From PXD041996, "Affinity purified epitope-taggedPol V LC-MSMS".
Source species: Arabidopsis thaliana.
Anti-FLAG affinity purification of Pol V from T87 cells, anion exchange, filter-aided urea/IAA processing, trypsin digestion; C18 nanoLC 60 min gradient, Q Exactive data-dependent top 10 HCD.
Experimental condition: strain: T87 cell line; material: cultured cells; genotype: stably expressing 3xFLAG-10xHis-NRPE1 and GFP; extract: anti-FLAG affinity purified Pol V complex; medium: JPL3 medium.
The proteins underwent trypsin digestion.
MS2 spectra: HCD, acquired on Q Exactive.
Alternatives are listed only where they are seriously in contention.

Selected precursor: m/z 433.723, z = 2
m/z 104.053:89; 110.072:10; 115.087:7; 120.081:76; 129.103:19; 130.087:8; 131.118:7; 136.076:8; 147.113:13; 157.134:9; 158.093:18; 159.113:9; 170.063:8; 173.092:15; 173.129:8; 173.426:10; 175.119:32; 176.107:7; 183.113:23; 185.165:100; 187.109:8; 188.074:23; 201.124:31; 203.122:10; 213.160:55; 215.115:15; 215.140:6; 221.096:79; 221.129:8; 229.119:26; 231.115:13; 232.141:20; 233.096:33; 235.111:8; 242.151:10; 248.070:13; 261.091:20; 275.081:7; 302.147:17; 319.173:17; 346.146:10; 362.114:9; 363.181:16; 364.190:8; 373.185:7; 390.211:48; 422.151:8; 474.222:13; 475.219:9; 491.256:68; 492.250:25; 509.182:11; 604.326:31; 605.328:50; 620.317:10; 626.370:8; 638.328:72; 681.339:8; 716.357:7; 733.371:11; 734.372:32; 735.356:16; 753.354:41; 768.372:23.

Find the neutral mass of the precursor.
The value is 865.431 Da, the product of (m/z − 1.00728) and 2.

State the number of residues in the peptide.
8 residues.

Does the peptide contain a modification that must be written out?
No modification to report.

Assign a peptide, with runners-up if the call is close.
  LDFTASGR - 99%

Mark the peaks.
120.08 (immonium F); 158.09 (y1-NH3); 175.12 (y1); 201.12 (a2); 215.12 (y2-NH3); 229.12 (b2); 232.14 (y2); 302.15 (y3-NH3); 319.17 (y3); 373.19 (y4-NH3); 390.21 (y4); 491.26 (y5); 620.32 (y6-H2O); 638.33 (y6); 753.35 (y7)

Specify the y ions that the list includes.
y1, y2, y3, y4, y5, y6 and y7.